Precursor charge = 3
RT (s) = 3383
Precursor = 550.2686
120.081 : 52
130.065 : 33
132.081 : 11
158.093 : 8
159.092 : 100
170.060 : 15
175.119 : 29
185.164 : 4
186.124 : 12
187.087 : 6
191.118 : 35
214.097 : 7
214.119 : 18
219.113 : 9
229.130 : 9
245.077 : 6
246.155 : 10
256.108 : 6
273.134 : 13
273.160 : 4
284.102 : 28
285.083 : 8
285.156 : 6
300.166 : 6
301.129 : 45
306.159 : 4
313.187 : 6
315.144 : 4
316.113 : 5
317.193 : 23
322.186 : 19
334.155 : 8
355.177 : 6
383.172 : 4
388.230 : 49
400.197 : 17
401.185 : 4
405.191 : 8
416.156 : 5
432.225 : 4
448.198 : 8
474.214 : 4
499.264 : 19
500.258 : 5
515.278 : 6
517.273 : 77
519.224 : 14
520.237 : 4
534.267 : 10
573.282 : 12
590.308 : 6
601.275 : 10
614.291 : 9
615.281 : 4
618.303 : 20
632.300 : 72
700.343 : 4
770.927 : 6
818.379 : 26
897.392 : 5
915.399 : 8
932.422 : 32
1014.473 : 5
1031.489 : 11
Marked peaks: y_1 at 175.119, y_2 at 246.155, y_3 at 317.193, y_4 at 388.230, y_5 at 517.273, y_6 at 632.300, y_7 at 818.379, y_8 at 932.422, y_9 at 1031.489, b_2 at 219.113, b_3 at 405.191, b_5 at 618.303, y_1-NH3 at 158.093, y_2-NH3 at 229.130, y_3-NH3 at 300.166, y_5-H2O at 499.264, y_6-H2O at 614.291, y_8-NH3 at 915.399, b_5-NH3 at 601.275, b_6-NH3 at 700.343, a_2 at 191.118, a_5 at 590.308, internal NV-CO at 186.124, internal NV at 214.119, internal DE at 245.077, internal WN-CO at 273.134, internal WN at 301.129, internal FW-CO at 306.159, internal NVV at 313.187, internal DEA at 316.113, internal FW at 334.155, internal WNV at 400.197, internal NWD at 416.156, internal FWN at 448.198, imm(F) at 120.081, imm(W) at 159.092
Rank 1: AFWNVVNWDEAAAR (prob. 0.99)
PTMs: none; Formula: C76H105N21O21; Share of listed intensity explained: 76%; Precursor neutral mass: 1647.784 Da; Order taken from the database: A1-F2, N4-V5

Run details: The sample was digested using trypsin. Mass spectrometer: Q Exactive HF. Fragmentation method: HCD.